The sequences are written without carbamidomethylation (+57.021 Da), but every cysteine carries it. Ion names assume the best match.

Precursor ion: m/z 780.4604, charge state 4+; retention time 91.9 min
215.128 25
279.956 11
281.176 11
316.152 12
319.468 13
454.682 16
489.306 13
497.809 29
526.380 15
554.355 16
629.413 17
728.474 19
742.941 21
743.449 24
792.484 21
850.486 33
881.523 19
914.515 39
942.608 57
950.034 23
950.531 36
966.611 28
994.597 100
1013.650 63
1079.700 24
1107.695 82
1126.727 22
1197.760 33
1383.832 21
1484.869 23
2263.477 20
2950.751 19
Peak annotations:
629.413 y5
728.474 y6 +V
942.608 y8 +TL
1013.650 y9 +A
1126.727 y10 +L
1197.760 y11 +A
1383.832 y13 +GE
1484.869 y14 +T
742.941 y14²⁺
792.484 y15²⁺ +V
914.515 y17²⁺ +ED
950.034 y18²⁺ +A
881.523 b8
994.597 b9 +L
497.809 b9²⁺
1107.695 b10 +I
554.355 b10²⁺
966.611 a9
1079.700 a10
316.152 internal DVT
743.449 y14²⁺ isotope
950.531 y18²⁺ isotope
Top hit: TTQLRAPLLIIAEDVTGEALATLVVNKLR
Probability: 0.99
Other possibilities: nothing close
Molecular formula: C139H244N38O42
Monoisotopic mass: 3117.8125 Da
Share of listed intensity explained: 81%
Backbone bonds with an ion: 14 of 28
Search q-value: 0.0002
Residues whose order the peaks leave open: T1-L8, E13-D14, G17-E18, T22-L23, V25-R29

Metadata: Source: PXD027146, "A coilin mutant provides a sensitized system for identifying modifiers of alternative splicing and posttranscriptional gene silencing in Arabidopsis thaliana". Sample organism: Arabidopsis thaliana. Sample details: strain: Col-0; material: seedlings; time: 2 weeks old. Cleaved with trypsin. Instrument used: Q Exactive. Fragmentation used: HCD.